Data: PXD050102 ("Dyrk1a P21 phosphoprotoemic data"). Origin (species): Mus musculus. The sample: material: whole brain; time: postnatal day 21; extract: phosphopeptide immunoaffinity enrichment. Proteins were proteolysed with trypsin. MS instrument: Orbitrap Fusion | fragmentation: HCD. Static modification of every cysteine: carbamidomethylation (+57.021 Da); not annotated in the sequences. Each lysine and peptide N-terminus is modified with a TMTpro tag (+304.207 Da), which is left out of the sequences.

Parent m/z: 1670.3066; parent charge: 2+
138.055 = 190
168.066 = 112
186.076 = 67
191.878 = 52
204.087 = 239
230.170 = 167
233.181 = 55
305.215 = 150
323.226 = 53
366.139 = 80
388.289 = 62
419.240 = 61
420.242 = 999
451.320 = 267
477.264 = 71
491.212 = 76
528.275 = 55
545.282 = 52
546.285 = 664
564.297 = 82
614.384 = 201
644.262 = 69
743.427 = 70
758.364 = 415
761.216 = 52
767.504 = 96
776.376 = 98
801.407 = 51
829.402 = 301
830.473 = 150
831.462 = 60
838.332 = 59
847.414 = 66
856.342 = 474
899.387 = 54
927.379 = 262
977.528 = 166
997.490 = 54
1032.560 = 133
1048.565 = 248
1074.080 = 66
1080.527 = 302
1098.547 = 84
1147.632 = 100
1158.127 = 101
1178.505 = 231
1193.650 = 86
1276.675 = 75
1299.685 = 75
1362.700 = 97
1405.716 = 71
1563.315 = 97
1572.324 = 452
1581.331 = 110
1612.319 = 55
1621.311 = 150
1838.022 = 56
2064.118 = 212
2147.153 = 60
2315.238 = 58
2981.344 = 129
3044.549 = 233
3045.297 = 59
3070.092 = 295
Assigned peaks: 451.320: y1+ +K, 614.384: y2+ +Y, 743.427: y3+ +E, 977.528: y5+ +FS, 1048.565: y6+ +A, 1147.632: y7+ +V, 1276.675: y8+ +E, 1405.716: y9+ +E, 1838.022: y10+ +K, 2064.118: y12+ +PE, 1032.560: y12++, 420.242: b1+ +D, 477.264: b2+ +G, 644.262: b3+ +S[+79.9663], 856.342: b5+ +PD, 927.379: b6+ +A, 2147.153: y13-H3PO4+, 1074.080: y13-H3PO4++, 2315.238: y15-H3PO4+, 1158.127: y15-H3PO4++, 1193.650: y16-H3PO4++, 1299.685: y18-H3PO4++, 546.285: b3-H3PO4+, 758.364: b5-H3PO4+, 838.332: b5-H2O+, 829.402: b6-H3PO4+, 997.490: b8-H3PO4+, 1178.505: b9-H3PO4+, 899.387: a6+, 1621.311: precursor-H3PO4++, 305.215: tag ion
Leading candidate: DGS[+79.9663]PDAPAT[+79.9663]PEKEEVAFSEYK, almost certain, 99%
Modified residues: phosphorylation on S3 and phosphorylation on T9 | Calculated monoisotopic mass: 3338.5818 Da | Mass error: +5.0 ppm | Share of listed intensity explained: 61% | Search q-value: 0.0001 | Taxon: Mus musculus | Residues whose order the peaks leave open: P4-D5, P7-T9, P10-E11, F17-S18